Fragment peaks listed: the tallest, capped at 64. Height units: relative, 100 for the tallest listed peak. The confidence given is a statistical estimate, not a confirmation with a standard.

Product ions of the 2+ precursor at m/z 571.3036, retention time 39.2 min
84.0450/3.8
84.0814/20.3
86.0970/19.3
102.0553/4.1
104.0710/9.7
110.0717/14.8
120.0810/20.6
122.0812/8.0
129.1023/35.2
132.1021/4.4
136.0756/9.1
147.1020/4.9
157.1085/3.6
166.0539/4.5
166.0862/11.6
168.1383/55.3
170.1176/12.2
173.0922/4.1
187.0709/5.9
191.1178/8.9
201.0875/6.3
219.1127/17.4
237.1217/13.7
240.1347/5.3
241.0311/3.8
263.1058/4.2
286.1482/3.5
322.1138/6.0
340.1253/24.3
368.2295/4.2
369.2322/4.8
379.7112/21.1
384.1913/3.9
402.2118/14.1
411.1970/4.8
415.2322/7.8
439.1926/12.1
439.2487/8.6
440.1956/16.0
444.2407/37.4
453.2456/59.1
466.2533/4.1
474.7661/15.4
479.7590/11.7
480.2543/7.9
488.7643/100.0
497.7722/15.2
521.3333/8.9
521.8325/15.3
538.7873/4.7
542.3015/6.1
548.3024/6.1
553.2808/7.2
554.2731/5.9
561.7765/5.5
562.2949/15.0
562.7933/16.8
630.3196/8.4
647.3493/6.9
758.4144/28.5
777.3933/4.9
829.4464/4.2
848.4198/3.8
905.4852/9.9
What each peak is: y1 at 166.0862, y2 at 237.1217, y3 at 384.1913, b2 at 286.1482, b5 at 630.3196, b6 at 758.4144, b6^2+ at 379.7112, b7 at 905.4852, b7^2+ at 453.2456, b8^2+ at 488.7643, y2-H2O at 219.1127, b7-H2O^2+ at 444.2407, b8-H2O^2+ at 479.7590, b8-NH3^2+ at 480.2543, precursor-H2O^2+ at 562.2949, precursor-NH3^2+ at 562.7933, imm. E-H2O at 84.0450, imm. K-NH3 at 84.0814, imm. E at 102.0553, imm. F at 120.0810
Match: REKSEKFAF - 99%
PTMs: none; Share of listed intensity explained: 49%; Backbone bonds with an ion: 5 of 8; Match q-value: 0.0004; Species: Homo sapiens; Precursor neutral mass: 1140.593 Da

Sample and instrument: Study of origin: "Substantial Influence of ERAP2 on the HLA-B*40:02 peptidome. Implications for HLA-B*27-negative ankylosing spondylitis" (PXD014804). Organism: Homo sapiens. Sample conditions: strain: HMy2.C1R transfected with HLA-B*40:02; material: B lymphoblastoid cells; extract: HLA class I-bound peptides (W6/32 immunoaffinity, acid elution). The samples were not digested with a protease. Spectra from Q Exactive, fragmentation method HCD.